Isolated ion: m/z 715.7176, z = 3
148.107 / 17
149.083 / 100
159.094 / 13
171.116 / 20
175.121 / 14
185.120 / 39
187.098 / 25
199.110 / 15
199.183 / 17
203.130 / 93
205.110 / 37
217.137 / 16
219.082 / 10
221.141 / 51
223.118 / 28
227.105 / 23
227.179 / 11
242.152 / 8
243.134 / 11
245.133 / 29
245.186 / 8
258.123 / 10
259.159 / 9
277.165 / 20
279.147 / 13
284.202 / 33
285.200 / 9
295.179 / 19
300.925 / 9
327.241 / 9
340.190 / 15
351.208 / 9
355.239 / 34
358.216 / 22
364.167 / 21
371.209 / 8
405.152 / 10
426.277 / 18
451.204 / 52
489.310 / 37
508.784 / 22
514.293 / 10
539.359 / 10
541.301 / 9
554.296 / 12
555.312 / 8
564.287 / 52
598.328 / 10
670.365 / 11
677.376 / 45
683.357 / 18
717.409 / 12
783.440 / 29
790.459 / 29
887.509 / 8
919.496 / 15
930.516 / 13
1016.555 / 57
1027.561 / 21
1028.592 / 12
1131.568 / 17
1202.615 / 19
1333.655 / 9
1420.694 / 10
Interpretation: GILAIAWSMADPELLLSC[Carbamidomethyl]GK
Probability: 0.99
Runners-up: nothing close
Mods: carbamidomethylation on C18 | Calculated mass: 2144.1010 Da | Intensity explained: 35% | Bonds covered: 15 of 19 | Taxon: Homo sapiens
Assigned peaks:
ion	m/z
imm W	159.094
b_2+	171.116
b_3+	284.202
a_4+	327.241
int(PEL)	340.190
b_4+	355.239
y_3+	364.167
int(IAW)	371.209
y_4+	451.204
y_9++	508.784
b_6+	539.359
y_5+	564.287
y_6+	677.376
y_7+	790.459
y_8+	919.496
y_9+	1016.555
y_10+	1131.568
y_11+	1202.615
y_12+	1333.655
y_13+	1420.694

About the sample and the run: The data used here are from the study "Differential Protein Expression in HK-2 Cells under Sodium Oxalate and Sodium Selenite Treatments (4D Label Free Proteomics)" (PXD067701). Sample from Homo sapiens. Sample details: strain: HK-2; material: cells; treatment: sodium oxalate. Proteolytic enzyme: trypsin. Peptides were fragmented with HCD and the spectra were recorded on Q Exactive.